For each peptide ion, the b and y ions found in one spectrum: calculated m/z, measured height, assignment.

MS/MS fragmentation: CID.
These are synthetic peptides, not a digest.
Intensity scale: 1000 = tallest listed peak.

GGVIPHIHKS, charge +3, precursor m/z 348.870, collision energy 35
106.05 <2> y1
115.05 <22> b2
186.11 <11> y3²⁺
214.12 <53> b3
234.14 <6> y2
242.65 <4> y4²⁺
281.16 <3> b6²⁺
311.18 <359> y5²⁺
327.20 <34> b4
337.70 <9> b7²⁺
359.70 <234> y6²⁺
371.20 <4> y3
406.23 <22> b8²⁺
416.25 <379> y7²⁺
424.26 <2> b5
465.78 <1000> y8²⁺
470.28 <13> b9²⁺
484.29 <9> y4
494.29 <21> y9²⁺
561.31 <2> b6
621.35 <2> y5
718.40 <15> y6

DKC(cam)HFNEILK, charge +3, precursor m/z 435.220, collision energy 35
147.11 <242> y1
187.14 <15> y3²⁺
202.58 <8> b3²⁺
244.13 <58> b2
260.20 <139> y2
271.11 <157> b4²⁺
308.69 <12> y5²⁺
344.65 <201> b5²⁺
373.28 <201> y3
382.22 <288> y6²⁺
401.67 <144> b6²⁺
450.75 <103> y7²⁺
466.19 <220> b7²⁺
502.32 <206> y4
522.73 <964> b8²⁺
530.77 <1000> y8²⁺
541.22 <372> b4
579.27 <397> b9²⁺
594.81 <79> y9²⁺
616.37 <432> y5
688.29 <44> b5
763.43 <247> y6
802.33 <28> b6
900.49 <15> y7
931.37 <40> b7
1044.46 <59> b8

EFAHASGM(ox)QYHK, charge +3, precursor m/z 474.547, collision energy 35
147.11 <39> y1
224.12 <2> y3²⁺
243.11 <4> b4²⁺
277.12 <25> b2
278.63 <6> b5²⁺
284.17 <26> y2
288.15 <14> y4²⁺
348.16 <7> b3
350.66 <7> b7²⁺
361.67 <23> y5²⁺
390.18 <23> y6²⁺
433.69 <40> y7²⁺
447.24 <1000> y3
485.21 <6> b4
488.20 <5> b9²⁺
537.74 <150> y9²⁺
569.73 <215> b10²⁺
573.26 <334> y10²⁺
575.29 <76> y4
638.26 <158> b11²⁺
643.28 <6> b6
646.80 <69> y11²⁺
700.30 <6> b7
722.33 <6> y5
779.35 <5> y6
847.34 <1> b8
937.42 <5> y8

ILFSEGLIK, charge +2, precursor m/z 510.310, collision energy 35
147.11 <5> y1
227.18 <253> b2
260.20 <15> y2
280.18 <1> y5²⁺
373.28 <6> y3
374.24 <33> b3
397.23 <67> y7²⁺
430.30 <30> y4
453.77 <37> y8²⁺
461.28 <20> b4
559.34 <51> y5
590.32 <10> b5
646.38 <139> y6
647.34 <44> b6
760.42 <10> b7
793.45 <1000> y7
873.51 <35> b8
906.53 <51> y8

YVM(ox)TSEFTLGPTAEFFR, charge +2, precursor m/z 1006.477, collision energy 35
322.19 <8> y2
410.17 <16> b3
462.73 <2> y8²⁺
469.26 <41> y3
511.22 <10> b4
519.27 <7> y9²⁺
598.25 <74> b5
598.30 <74> y4
643.33 <4> y11²⁺
669.34 <31> y5
727.30 <26> b6
751.37 <6> y13²⁺
770.38 <11> y6
867.44 <359> y7
874.37 <78> b7
875.41 <92> y15²⁺
924.46 <1000> y8
975.41 <131> b8
1037.54 <184> y9
1088.50 <208> b9
1138.59 <222> y10
1145.52 <153> b10
1242.57 <5> b11
1285.66 <149> y11
1343.62 <14> b12
1414.66 <109> b13
1414.70 <109> y12
1501.73 <32> y13
1543.70 <29> b14
1602.78 <34> y14
1690.77 <15> b15
1749.82 <4> y15
1837.84 <18> b16
1848.88 <2> y16

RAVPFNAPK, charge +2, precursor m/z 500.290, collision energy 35
147.11 <23> y1
212.64 <15> b4²⁺
215.13 <1> y4²⁺
228.15 <24> b2
244.17 <492> y2
286.17 <5> b5²⁺
315.20 <90> y3
327.21 <216> b3
337.19 <2> y6²⁺
343.19 <54> b6²⁺
378.71 <89> b7²⁺
386.72 <2> y7²⁺
422.24 <1> y8²⁺
424.27 <12> b4
427.24 <6> b8²⁺
429.25 <33> y4
571.34 <94> b5
576.31 <11> y5
673.37 <163> y6
685.38 <285> b6
756.42 <1000> b7
772.44 <17> y7
843.47 <41> y8
853.47 <10> b8

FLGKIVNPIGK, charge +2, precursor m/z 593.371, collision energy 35
204.13 <126> y2
261.16 <119> b2
264.66 <5> y5²⁺
280.18 <2> b5²⁺
314.19 <12> y6²⁺
317.22 <19> y3
318.18 <70> b3
386.74 <8> b7²⁺
414.27 <344> y4
434.78 <156> y8²⁺
435.27 <156> b8²⁺
446.28 <181> b4
463.30 <936> y9²⁺
491.81 <23> b9²⁺
519.84 <334> y10²⁺
520.32 <334> b10²⁺
528.31 <375> y5
559.36 <359> b5
627.38 <823> y6
658.43 <273> b6
740.47 <1000> y7
772.47 <274> b7
868.56 <73> y8
869.52 <76> b8
925.58 <681> y9
982.61 <234> b9
1038.67 <46> y10
1039.63 <152> b10